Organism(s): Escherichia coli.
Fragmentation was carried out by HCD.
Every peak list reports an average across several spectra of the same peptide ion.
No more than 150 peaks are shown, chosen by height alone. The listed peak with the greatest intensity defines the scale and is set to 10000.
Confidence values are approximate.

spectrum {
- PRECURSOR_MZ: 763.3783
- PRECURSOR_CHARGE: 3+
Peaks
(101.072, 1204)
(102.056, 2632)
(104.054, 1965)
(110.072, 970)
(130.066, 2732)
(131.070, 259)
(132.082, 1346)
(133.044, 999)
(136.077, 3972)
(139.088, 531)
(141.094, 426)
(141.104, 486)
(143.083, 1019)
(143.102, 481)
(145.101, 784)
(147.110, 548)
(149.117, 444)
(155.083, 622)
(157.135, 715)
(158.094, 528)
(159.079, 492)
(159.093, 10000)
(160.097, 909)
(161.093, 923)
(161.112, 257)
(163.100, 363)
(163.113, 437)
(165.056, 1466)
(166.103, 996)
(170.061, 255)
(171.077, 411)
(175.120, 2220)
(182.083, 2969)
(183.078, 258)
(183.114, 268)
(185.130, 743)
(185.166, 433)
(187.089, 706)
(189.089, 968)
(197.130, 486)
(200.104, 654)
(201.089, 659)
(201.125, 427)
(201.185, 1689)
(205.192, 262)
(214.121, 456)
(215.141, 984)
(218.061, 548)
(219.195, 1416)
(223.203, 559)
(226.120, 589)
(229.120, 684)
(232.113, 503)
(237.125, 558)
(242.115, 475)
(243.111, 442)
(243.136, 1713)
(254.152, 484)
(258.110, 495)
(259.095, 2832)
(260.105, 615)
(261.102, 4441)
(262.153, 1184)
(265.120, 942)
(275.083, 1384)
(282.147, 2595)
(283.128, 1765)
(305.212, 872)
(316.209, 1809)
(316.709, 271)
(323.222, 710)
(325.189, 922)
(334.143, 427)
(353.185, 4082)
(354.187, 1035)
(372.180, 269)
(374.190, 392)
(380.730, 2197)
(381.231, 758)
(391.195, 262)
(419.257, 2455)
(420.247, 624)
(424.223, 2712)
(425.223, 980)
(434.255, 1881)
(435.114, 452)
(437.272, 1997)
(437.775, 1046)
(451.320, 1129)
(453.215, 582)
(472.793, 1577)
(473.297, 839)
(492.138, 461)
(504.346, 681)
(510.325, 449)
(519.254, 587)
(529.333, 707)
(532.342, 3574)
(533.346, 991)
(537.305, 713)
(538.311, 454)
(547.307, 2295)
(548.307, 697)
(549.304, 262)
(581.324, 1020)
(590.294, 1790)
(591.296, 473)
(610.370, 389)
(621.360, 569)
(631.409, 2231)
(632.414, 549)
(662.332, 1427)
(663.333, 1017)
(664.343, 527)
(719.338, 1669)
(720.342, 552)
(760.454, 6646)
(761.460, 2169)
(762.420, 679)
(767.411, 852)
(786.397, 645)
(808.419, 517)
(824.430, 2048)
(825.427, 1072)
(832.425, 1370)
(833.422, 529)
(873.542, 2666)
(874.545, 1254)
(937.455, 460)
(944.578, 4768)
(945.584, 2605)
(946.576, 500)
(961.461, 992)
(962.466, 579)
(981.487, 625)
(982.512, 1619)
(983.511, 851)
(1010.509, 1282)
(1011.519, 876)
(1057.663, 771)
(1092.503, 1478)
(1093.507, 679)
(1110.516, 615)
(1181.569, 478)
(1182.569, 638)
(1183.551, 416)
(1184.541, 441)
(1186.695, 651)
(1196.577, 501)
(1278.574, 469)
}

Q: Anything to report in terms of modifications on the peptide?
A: Yes. To be listed: an iTRAQ 8-plex tag on the N-terminus, carbamidomethylation on C11 and carbamidomethylation on C13.

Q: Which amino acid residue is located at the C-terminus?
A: Y (tyrosine).

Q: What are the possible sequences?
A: [iTRAQ8plex]-NIVELAIEAGC[Carbamidomethyl]NC[Carbamidomethyl]VASTY - almost certain, 99%

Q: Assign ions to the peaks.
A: 760.45 = b4 | 944.58 = b6 | 136.08 = Imm-Y | 532.34 = b2 | 182.08 = y1 | 873.54 = b5 | 102.06 = Imm-E | 945.58 = b6 isotope | 419.26 = b1 | 631.41 = b3 | 761.46 = b4 isotope | 283.13 = y2 | 874.55 = b5 isotope | 133.04 = Imm-C(cam) | 533.35 = b2 isotope | 265.12 = y2-H2O | 305.21 = whole tag | 1057.66 = b7 | 504.35 = a2 | 1186.70 = b8 | 632.41 = b3 isotope | 946.58 = b6 2nd isotope | 258.11 = int. EAG | 492.14 = int. GC[Carbamidomethyl]NC[Carbamidomethyl] | 435.11 = int. C[Carbamidomethyl]NC[Carbamidomethyl]